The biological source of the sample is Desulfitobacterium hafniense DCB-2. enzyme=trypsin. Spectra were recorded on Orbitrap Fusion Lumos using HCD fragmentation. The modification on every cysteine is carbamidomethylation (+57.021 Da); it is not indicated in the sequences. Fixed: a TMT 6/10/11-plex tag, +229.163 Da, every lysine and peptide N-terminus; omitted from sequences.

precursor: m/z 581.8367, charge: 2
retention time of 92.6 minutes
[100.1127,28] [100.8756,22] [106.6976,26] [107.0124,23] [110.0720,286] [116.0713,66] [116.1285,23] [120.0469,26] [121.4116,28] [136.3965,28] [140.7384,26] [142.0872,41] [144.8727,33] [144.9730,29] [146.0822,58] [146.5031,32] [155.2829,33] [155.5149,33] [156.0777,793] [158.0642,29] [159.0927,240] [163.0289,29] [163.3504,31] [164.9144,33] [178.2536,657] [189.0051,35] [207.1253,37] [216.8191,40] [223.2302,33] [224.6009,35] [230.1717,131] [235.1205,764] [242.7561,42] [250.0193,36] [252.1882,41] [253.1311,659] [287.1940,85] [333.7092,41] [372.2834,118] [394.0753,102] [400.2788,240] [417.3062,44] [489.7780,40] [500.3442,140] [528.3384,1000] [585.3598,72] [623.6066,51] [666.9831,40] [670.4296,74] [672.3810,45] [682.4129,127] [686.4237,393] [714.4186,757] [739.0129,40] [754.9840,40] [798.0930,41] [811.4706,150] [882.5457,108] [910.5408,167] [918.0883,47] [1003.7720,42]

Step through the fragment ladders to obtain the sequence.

With a charge of 2+, the precursor at m/z 581.8367 amounts to 1161.659 Da as a neutral molecule.

b series from the N-terminal end, starting value H+ (1.007):
b1 287.1940: +286.1867 = G with the terminal +229.16
b2 400.2788: +113.0848 = L/I
b3 528.3384: +128.0596 = Q
b4 714.4186: +186.0802 = W
b5 811.4706: +97.0520 = P
b6 910.5408: +99.0702 = V
From the last b ion to the whole peptide (MH+, less water): 234.11 = possibly A + Y, or F + S, or H + P (order not shown)

From these steps alone: GLQWPV[234.11]. Leu and Ile weigh the same, so both are written L.

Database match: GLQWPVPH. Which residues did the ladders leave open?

234.11 Da is PH, whose residues add up to 234.112.
The whole peptide comes to 1161.650 Da, against 1161.659 measured.

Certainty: 0.99
Explained peaks: y1 +H at 156.0777, y2 +P at 253.1311, b1 +G at 287.1940, b2 +L at 400.2788, b3 +Q at 528.3384, b4 +W at 714.4186, b5 +P at 811.4706, b6 +V at 910.5408, y2-H2O at 235.1205, a2 at 372.2834, a3 at 500.3442, a4 at 686.4237, a6 at 882.5457, Imm-H at 110.0720, Imm-W at 159.0927, intact tag at 230.1717